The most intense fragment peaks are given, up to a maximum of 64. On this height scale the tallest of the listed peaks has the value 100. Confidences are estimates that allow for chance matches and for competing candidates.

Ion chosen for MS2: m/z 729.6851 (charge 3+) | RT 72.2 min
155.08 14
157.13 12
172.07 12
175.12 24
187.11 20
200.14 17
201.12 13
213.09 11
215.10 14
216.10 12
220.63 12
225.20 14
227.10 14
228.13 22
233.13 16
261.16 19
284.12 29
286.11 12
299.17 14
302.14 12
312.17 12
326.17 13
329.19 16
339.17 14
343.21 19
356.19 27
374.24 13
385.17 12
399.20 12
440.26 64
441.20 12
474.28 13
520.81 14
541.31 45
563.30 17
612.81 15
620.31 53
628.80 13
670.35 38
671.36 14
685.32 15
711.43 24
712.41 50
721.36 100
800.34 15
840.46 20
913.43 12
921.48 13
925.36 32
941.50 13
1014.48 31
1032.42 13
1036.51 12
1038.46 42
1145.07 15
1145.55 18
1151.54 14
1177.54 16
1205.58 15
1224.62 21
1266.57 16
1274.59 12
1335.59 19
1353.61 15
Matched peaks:
- 175.12: y1
- 329.19: y3
- 563.30: y5
- 620.31: y6
- 721.36: y7
- 921.48: y9
- 1036.51: y10
- 925.36: b7
- 1038.46: b8
- 1151.54: b9
- 1266.57: b10
- 1353.61: b11
- 312.17: y3-NH3
- 1335.59: b11-H2O
Top hit: MTEREYDLLDSITGSFPGR
Estimated confidence: secure
Lower-ranked matches: none in contention
Modifications: none
Elemental formula: C94H147N25O33S
Intensity explained: 30%
Bond coverage: 10 of 18
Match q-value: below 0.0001

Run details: Species of origin: Maribacter sp. MAR_2009_72. Conditions of this sample: strain: MAR_2009_72 (DSM 29384); material: cells; medium: HaHa_100V with 0.3 g/L casamino acids; treatment: galactose; dose: 2 g/L; time: harvest at OD600 0.25. The protein sample was treated with trypsin for digestion. Spectra from Q Exactive HF, fragmentation method HCD.